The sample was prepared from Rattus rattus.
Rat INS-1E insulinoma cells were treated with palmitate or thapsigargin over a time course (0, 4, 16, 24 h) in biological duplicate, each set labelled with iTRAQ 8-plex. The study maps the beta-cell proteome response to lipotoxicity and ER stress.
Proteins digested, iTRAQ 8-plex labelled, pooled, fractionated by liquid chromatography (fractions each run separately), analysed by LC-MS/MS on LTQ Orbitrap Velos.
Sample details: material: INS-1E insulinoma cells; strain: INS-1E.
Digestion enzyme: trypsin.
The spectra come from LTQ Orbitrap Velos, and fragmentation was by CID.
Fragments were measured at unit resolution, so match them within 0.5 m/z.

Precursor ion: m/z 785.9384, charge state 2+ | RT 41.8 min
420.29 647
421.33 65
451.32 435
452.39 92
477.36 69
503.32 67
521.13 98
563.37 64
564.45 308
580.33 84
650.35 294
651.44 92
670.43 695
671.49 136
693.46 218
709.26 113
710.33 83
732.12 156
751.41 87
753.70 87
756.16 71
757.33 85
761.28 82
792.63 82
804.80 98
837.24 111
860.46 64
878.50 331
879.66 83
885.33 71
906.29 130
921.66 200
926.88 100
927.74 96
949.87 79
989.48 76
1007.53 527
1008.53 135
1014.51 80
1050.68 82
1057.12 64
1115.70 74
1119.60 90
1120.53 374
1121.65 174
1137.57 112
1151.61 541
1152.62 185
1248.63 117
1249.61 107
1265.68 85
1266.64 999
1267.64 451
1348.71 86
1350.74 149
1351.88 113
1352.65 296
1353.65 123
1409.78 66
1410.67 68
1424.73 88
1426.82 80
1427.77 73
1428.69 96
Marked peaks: 451.32 [y1], 564.45 [y2], 693.46 [y3], 792.63 [y4], 921.66 [y5], 1050.68 [y6], 1151.61 [y7], 420.29 [b1], 650.35 [b3], 878.50 [b5], 1007.53 [b6], 1120.53 [b7], 503.32 [b2-H2O], 860.46 [b5-H2O], 989.48 [b6-H2O], 751.41 [a4], 421.33 [b1 13C], 452.39 [y1 13C], 651.44 [b3 13C], 879.66 [b5 13C], 1008.53 [b6 13C], 1121.65 [b7 13C], 1152.62 [y7 13C]
Sequence: [iTRAQ8plex]-DTEEVELK[iTRAQ8plex], 99%